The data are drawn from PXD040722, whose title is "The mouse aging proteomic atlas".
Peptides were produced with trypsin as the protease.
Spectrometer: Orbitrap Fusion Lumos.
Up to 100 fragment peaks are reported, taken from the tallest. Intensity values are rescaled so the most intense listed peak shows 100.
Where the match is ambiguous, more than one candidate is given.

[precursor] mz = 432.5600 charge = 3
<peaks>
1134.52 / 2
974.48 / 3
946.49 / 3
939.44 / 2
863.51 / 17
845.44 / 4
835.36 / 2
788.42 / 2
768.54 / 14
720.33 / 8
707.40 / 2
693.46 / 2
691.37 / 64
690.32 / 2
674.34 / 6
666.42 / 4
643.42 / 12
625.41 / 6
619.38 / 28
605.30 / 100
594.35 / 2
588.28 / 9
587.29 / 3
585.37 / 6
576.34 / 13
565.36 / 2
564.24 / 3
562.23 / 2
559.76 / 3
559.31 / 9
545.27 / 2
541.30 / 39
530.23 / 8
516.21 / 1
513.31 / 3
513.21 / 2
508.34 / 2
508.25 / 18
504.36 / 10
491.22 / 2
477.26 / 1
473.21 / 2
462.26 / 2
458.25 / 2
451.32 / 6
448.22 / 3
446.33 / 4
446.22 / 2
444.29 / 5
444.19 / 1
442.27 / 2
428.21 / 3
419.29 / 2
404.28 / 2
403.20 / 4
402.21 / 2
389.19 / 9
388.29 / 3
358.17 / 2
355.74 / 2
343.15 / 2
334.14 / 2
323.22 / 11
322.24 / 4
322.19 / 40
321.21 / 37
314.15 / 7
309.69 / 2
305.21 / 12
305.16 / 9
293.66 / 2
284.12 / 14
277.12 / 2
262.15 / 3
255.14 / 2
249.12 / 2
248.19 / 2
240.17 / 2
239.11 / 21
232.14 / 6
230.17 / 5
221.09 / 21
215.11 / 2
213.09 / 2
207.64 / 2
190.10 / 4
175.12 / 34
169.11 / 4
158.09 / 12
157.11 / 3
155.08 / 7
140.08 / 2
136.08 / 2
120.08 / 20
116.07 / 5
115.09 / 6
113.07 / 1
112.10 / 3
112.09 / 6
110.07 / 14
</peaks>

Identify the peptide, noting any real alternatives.
1) [TMTpro]-RDDPGEFR - firm, 99%

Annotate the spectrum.
y1 (175.12); y2 (322.19); y4 (508.25); y5 (605.30); y6 (720.33); y7 (835.36); b2 (576.34); b3 (691.37); b4 (788.42); b5 (845.44); b6 (974.48); y1-H2O (157.11); y1-NH3 (158.09); y2-NH3 (305.16); y4-NH3 (491.22); y5-H2O (587.29); y5-NH3 (588.28); b2-NH3 (559.31); b3-NH3 (674.34); a6 (946.49); int(PG) (155.08); int(DP) (213.09); int(EF-CO) (249.12); int(EF) (277.12); int(PGE) (284.12); int(GEF) (334.14); Imm-R-NH3 (112.09); Imm-F (120.08); cleaved tag (305.21)

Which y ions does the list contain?
y1, y2, y4, y5, y6 and y7.

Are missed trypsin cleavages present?
1 found, after R1.